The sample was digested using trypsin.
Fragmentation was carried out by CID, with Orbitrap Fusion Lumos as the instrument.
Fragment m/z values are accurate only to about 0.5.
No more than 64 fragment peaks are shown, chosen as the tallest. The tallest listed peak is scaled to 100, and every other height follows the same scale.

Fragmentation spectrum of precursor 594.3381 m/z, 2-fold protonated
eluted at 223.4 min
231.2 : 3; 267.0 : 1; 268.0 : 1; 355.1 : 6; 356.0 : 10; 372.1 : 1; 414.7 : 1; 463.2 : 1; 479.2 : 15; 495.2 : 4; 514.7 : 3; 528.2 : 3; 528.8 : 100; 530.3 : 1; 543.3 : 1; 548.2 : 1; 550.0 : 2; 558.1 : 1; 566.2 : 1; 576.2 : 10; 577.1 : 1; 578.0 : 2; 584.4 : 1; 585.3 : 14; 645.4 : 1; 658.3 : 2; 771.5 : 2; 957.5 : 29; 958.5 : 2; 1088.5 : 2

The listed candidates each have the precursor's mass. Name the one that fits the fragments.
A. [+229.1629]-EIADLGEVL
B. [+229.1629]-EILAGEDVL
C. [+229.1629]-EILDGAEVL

The answer is A. Matched b and y ions stand at 7 for A, 3 for B and 3 for C.

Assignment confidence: firm
Interpreted peaks: 231.2 -> y2 +VL, 658.3 -> b4, 771.5 -> b5 +L, 957.5 -> b7 +GE, 585.3 -> parent-H2O(2+), 958.5 -> b7 isotope